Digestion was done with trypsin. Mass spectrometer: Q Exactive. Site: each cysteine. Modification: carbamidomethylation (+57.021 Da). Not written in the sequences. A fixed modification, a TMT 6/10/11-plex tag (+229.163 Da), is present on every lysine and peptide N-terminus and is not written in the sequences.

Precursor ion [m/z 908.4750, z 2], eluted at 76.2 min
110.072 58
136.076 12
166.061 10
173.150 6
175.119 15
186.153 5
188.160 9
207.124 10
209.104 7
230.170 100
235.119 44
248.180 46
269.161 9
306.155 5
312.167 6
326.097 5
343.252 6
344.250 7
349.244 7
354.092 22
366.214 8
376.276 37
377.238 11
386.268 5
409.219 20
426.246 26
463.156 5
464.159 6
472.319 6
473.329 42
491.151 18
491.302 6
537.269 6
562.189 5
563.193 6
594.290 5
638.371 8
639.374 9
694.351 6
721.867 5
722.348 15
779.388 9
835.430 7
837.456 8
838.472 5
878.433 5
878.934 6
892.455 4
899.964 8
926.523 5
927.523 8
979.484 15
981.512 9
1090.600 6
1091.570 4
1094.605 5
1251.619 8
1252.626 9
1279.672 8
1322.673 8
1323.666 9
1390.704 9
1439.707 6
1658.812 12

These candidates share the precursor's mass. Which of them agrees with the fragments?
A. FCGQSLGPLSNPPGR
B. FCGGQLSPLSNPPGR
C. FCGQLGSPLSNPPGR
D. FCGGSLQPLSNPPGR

(C)
Matched b and y ions by option: 12 for A, 11 for B, 15 for C and 10 for D.

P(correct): 99%
Ions assigned: {"175.119": "y1", "426.246": "y4", "837.456": "y8", "981.512": "y10", "1094.605": "y11", "1279.672": "y13", "1439.707": "y14", "377.238": "b1", "537.269": "b2", "594.290": "b3", "722.348": "b4", "835.430": "b5", "892.455": "b6", "979.484": "b7", "1390.704": "b11", "312.167": "y3-17", "409.219": "y4-17", "349.244": "a1", "694.351": "a4", "899.964": "prec-17^2+", "230.170": "whole tag"}